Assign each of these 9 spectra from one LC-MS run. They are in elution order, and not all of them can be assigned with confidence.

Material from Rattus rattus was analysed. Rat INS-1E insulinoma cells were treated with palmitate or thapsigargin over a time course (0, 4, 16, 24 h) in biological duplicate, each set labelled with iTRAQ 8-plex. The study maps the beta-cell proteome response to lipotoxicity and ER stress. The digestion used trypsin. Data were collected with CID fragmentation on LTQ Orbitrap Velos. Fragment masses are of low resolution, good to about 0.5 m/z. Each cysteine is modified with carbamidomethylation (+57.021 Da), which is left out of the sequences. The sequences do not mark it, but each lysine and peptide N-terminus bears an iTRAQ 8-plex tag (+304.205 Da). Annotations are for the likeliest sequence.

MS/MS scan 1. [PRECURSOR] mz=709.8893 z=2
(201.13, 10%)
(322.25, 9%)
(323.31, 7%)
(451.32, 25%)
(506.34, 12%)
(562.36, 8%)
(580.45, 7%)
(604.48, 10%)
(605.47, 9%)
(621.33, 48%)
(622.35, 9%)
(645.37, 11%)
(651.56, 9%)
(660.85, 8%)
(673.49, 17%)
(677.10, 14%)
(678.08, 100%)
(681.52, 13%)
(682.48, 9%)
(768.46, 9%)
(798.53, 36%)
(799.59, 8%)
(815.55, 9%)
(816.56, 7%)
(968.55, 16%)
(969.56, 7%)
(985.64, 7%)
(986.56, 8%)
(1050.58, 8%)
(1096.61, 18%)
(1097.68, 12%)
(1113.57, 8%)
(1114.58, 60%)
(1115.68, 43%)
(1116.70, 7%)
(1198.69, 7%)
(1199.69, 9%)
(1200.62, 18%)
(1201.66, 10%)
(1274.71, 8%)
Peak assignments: y1+ at 451.32 | y2+ at 580.45 | y3+ at 651.56 | y4+ at 798.53 | b2+ at 506.34 | b3+ at 621.33 | b4+ at 768.46 | b6+ at 968.55 | y2-H2O+ at 562.36 | b3-NH3+ at 604.48 | b3+ isotope at 622.35 | y4+ isotope at 799.59 | b6+ isotope at 969.56
Ranked matches:
#1 SNDFAEK (near certain, 99%)
Calculated monoisotopic mass: 1417.7663 Da
Precursor mass error: -1.6 ppm
Source protein: Lysocardiolipin acyltransferase 1 (Lclat1, A0ABK0LNG8)
Protein positions: 219-225

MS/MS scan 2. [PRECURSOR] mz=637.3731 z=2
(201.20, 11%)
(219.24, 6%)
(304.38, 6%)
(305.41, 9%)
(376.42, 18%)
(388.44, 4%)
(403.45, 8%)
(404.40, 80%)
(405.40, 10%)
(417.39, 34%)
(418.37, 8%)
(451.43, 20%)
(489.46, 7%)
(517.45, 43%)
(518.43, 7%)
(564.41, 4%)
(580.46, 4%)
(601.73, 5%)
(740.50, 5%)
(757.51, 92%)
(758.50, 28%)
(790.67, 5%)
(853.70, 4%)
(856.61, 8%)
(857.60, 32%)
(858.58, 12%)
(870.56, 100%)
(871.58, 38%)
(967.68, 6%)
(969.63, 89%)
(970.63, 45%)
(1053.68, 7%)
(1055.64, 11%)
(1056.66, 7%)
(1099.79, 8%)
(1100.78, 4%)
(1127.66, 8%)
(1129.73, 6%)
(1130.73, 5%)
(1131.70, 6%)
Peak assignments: y2+ at 304.38 | y3+ at 417.39 | y6+ at 757.51 | y7+ at 870.56 | b1+ at 404.40 | b2+ at 517.45 | b5+ at 857.60 | b7+ at 1099.79 | y6-NH3+ at 740.50 | a1+ at 376.42 | a2+ at 489.46 | b1+ isotope at 405.40 | y3+ isotope at 418.37 | b2+ isotope at 518.43 | y6+ isotope at 758.50 | b5+ isotope at 858.58 | y7+ isotope at 871.58 | b7+ isotope at 1100.78
Ranked matches:
#1 VLPQDLER (very likely, 95%)
Calculated monoisotopic mass: 1272.7345 Da
Precursor mass error: -2.2 ppm
Source protein: Surfeit 6 (Surf6, Q5BJZ4)
Protein positions: 343-350

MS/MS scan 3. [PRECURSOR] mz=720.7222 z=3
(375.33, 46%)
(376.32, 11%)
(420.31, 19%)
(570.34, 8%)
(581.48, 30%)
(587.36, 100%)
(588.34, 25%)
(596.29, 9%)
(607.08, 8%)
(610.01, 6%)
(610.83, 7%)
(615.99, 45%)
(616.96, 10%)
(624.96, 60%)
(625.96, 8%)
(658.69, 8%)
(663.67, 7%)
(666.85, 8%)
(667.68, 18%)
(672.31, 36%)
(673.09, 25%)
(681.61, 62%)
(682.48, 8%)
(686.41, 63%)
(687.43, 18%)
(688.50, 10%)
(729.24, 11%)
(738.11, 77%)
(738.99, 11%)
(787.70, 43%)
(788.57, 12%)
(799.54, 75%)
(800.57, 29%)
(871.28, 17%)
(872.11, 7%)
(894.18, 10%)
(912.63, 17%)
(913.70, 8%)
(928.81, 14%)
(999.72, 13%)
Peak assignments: y3+ at 375.33 | y5+ at 587.36 | y6+ at 686.41 | y7+ at 799.54 | y8+ at 912.63 | y9+ at 999.72 | y16++ at 871.28 | b1+ at 420.31 | b8++ at 581.48 | b9++ at 624.96 | b10++ at 681.61 | b11++ at 738.11 | b12++ at 787.70 | y5-NH3+ at 570.34 | b9-H2O++ at 615.99 | y3+ isotope at 376.32 | y5+ isotope at 588.34 | y7+ isotope at 800.57 | y8+ isotope at 913.70
Ranked matches:
#1 DREPGTSNSLLVPDSLR (very likely, 90%)
Calculated monoisotopic mass: 2159.1489 Da
Precursor mass error: -1.9 ppm
Source protein: TLE family member 1, transcriptional corepressor (Tle1, A0A8I6AT29)
Protein positions: 193-209

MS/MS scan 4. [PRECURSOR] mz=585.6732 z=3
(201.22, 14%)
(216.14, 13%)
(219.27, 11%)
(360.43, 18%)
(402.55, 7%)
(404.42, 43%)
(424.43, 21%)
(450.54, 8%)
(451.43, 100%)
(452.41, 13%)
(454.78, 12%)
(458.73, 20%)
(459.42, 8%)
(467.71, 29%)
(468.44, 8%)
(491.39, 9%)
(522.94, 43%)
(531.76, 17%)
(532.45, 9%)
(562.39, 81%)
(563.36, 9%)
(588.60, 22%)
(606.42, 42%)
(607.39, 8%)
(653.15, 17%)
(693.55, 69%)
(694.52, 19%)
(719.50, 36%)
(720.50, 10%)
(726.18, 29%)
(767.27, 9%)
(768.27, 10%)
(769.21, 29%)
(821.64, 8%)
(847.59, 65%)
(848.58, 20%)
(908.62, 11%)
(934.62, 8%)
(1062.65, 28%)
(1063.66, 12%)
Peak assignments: y1+ at 451.43 | y3+ at 693.55 | y4+ at 821.64 | y5+ at 908.62 | y5++ at 454.78 | b1+ at 404.42 | b2+ at 491.39 | b3+ at 606.42 | b4+ at 719.50 | b4++ at 360.43 | b5+ at 847.59 | b5++ at 424.43 | b6+ at 934.62 | b6++ at 467.71 | b7+ at 1062.65 | b7++ at 531.76 | b8++ at 588.60 | b9++ at 653.15 | y4-H2O++ at 402.55 | b7-H2O++ at 522.94 | y1+ isotope at 452.41 | b3+ isotope at 607.39 | y3+ isotope at 694.52 | b4+ isotope at 720.50 | b5+ isotope at 848.58 | b7+ isotope at 1063.66
Ranked matches:
#1 VSDIQSQLEK (near certain, 99%)
Calculated monoisotopic mass: 1754.0035 Da
Precursor mass error: -3.3 ppm
Source protein: ATP-dependent RNA helicase (Ddx18, Q5XHY0)
Protein positions: 562-571

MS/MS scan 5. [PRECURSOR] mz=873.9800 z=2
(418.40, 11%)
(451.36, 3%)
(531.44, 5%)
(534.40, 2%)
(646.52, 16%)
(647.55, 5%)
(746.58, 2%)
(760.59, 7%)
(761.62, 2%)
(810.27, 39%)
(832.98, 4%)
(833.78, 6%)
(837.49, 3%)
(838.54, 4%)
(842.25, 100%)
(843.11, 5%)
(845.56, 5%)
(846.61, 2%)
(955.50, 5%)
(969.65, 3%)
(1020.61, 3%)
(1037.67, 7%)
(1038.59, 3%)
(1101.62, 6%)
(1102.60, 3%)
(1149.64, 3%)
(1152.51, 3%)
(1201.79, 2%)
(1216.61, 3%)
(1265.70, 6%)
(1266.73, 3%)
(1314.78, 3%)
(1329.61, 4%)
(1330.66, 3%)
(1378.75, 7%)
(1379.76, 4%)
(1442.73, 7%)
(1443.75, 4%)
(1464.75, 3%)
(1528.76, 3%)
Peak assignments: y1+ at 451.36 | y6+ at 1101.62 | y7+ at 1216.61 | y8+ at 1329.61 | b1+ at 418.40 | b2+ at 531.44 | b3+ at 646.52 | b4+ at 760.59 | b6+ at 1020.61 | b7+ at 1149.64 | y5-H2O+ at 969.65 | a5+ at 845.56 | b3+ isotope at 647.55 | b4+ isotope at 761.62 | y6+ isotope at 1102.60 | y8+ isotope at 1330.66
Ranked matches:
#1 ILDNLM(ox)EM(ox)K (near certain, 99%)
Calculated monoisotopic mass: 1745.9517 Da
Precursor mass error: -3.6 ppm
Source protein: Sec1 family domain-containing protein 1 (Scfd1, Q62991)
Protein positions: 545-553

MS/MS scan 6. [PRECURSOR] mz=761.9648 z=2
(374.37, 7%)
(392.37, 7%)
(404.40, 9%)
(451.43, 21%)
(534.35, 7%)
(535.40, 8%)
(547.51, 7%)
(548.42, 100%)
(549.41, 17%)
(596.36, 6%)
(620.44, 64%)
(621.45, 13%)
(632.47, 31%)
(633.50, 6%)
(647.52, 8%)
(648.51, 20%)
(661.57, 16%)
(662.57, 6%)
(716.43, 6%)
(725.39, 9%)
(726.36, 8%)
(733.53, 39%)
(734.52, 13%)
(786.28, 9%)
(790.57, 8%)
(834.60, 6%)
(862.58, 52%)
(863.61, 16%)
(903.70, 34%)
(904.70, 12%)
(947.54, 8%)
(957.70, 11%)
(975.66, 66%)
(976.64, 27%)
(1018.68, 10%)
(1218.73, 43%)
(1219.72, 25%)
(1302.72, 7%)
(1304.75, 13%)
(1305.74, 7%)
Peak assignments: y1+ at 451.43 | y2+ at 548.42 | y3+ at 661.57 | y4+ at 790.57 | y5+ at 903.70 | y6+ at 1018.68 | b1+ at 392.37 | b3+ at 620.44 | b4+ at 733.53 | b5+ at 862.58 | b6+ at 975.66 | b6-H2O+ at 957.70 | a5+ at 834.60 | y2+ isotope at 549.41 | b3+ isotope at 621.45 | y3+ isotope at 662.57 | b4+ isotope at 734.52 | b5+ isotope at 863.61 | y5+ isotope at 904.70 | b6+ isotope at 976.64
Ranked matches:
#1 SLDLEIPK (near certain, 99%)
Calculated monoisotopic mass: 1521.9228 Da
Precursor mass error: -5.1 ppm

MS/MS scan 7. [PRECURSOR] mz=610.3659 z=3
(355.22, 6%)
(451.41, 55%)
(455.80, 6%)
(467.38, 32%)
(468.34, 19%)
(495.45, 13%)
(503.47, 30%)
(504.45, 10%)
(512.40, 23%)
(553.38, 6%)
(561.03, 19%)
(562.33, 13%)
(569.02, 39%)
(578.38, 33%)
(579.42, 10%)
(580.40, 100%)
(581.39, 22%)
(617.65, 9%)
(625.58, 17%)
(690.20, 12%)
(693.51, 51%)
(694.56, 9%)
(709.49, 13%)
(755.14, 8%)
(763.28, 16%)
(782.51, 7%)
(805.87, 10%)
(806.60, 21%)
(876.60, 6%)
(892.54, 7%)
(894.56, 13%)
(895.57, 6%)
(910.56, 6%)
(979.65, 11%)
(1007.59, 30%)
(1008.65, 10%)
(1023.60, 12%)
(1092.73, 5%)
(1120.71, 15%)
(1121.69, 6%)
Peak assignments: y1+ at 451.41 | y5+ at 910.56 | y5++ at 455.80 | y6+ at 1023.60 | y6++ at 512.40 | y7++ at 569.02 | b3+ at 693.51 | b4+ at 806.60 | b9++ at 690.20 | b3+ isotope at 694.56
Ranked matches:
#1 ECVLIFAQIK (likely, 65%)
#2 FAMAQGLIELK (long shot, 10%)
#3 ECVLIFAIQK (long shot, 5%)

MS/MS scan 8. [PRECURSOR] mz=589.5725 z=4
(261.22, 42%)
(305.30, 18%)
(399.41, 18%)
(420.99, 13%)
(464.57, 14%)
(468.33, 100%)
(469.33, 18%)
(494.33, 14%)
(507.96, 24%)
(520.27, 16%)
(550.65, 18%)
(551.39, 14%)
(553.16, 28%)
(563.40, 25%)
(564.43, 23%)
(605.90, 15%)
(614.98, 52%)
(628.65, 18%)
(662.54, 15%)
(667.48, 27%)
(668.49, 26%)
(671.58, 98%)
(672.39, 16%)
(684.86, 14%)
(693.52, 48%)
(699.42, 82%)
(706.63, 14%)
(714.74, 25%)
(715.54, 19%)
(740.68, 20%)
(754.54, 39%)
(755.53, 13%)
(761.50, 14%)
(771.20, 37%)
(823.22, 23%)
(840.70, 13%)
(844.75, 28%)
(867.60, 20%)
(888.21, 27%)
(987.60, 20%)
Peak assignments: y2+ at 261.22 | y3+ at 693.52 | y4+ at 840.70 | y4++ at 420.99 | y5++ at 464.57 | y6++ at 507.96 | y8++ at 628.65 | y9++ at 684.86 | y11++ at 771.20 | y12++ at 844.75 | y13++ at 888.21 | b1+ at 468.33 | b6+ at 987.60 | b8++ at 614.98 | b9++ at 671.58 | b2-H2O+ at 563.40 | b8-H2O++ at 605.90 | b9-H2O++ at 662.54 | b12-H2O++ at 823.22 | b1+ isotope at 469.33
Ranked matches:
#1 YLSM(ox)DGLQISSFKLE (near certain, 99%)
Calculated monoisotopic mass: 2354.2653 Da
Precursor mass error: -1.9 ppm
Source protein: Galectin-2 (Lgals2, Q9Z144)
Protein positions: 116-130

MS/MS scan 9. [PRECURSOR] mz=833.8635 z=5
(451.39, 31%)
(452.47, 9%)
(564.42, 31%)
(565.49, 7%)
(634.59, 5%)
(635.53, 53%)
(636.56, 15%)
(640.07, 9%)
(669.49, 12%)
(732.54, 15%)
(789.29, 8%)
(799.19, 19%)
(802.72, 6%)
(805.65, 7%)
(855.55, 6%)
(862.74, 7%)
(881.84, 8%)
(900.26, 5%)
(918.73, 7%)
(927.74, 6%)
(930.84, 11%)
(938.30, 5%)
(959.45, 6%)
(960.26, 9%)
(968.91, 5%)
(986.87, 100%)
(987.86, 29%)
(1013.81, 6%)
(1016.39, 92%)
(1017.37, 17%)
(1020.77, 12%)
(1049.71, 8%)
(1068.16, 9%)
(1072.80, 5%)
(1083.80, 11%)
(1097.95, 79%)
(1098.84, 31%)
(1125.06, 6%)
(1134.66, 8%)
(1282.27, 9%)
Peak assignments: y1+ at 451.39 | y2+ at 564.42 | y3+ at 635.53 | y5+ at 862.74 | y7+ at 1020.77 | y12++ at 802.72 | y15++ at 938.30 | y16++ at 986.87 | y17++ at 1068.16 | y26+++ at 1049.71 | b5+ at 805.65 | b6+ at 918.73 | b8+ at 1134.66 | b16++ at 1016.39 | b17++ at 1097.95 | y1+ isotope at 452.47 | y2+ isotope at 565.49 | y3+ isotope at 636.56
Ranked matches:
#1 ALTSQLTDEELAQGRLYPSLANIQEVSANIAIK (very likely, 90%)
Calculated monoisotopic mass: 4164.2892 Da
Precursor mass error: -1.9 ppm
Source protein: Malic enzyme (Me2, A0A0G2K502)
Protein positions: 511-543